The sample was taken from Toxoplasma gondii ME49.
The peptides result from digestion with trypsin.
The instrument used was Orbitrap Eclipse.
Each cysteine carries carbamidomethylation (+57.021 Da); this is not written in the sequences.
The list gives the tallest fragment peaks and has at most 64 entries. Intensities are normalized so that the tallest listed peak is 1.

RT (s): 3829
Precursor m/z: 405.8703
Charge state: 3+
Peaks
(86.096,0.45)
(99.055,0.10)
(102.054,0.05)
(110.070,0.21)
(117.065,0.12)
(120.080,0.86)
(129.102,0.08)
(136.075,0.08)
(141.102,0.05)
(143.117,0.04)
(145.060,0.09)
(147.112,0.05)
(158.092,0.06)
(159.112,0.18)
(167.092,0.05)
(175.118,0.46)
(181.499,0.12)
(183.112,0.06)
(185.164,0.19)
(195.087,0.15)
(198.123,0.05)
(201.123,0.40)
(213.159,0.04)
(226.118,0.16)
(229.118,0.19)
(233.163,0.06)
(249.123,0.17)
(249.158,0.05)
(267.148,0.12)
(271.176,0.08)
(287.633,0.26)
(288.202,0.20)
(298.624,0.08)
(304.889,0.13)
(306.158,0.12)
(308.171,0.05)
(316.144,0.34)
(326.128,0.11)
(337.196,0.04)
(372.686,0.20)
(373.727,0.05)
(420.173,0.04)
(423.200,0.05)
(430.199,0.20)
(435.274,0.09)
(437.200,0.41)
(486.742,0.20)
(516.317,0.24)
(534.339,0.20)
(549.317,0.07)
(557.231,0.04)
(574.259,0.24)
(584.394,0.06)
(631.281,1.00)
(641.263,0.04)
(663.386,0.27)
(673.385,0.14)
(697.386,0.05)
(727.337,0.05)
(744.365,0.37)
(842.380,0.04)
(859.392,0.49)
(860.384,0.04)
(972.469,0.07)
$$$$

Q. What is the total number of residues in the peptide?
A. It has 11 residues.

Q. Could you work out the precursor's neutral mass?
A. 1214.589 Da [(m/z − 1.00728) × 3].

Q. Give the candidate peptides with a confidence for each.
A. GSVLDIGHMMR
Estimated probability: 0.99

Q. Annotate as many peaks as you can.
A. 86.096 immonium L/I, 110.070 immonium H, 117.065 a2, 145.060 b2, 158.092 y1-NH3, 167.092 int(GH-CO), 175.118 y1, 185.164 int(VL-CO), 195.087 int(GH), 201.123 int(LD-CO), 213.159 int(VL), 226.118 b3-H2O, 229.118 int(LD), 287.633 y4²⁺, 306.158 y2, 308.171 int(IGH), 316.144 y5²⁺, 326.128 int(GHM), 372.686 y6²⁺, 420.173 y3-NH3, 423.200 int(DIGH), 430.199 y7²⁺, 437.200 y3, 486.742 y8²⁺, 557.231 y4-NH3, 574.259 y4, 631.281 y5, 727.337 y6-NH3, 744.365 y6, 859.392 y7, 972.469 y8

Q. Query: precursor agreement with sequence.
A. Calculated m/z: 405.8706; error: -0.8 ppm.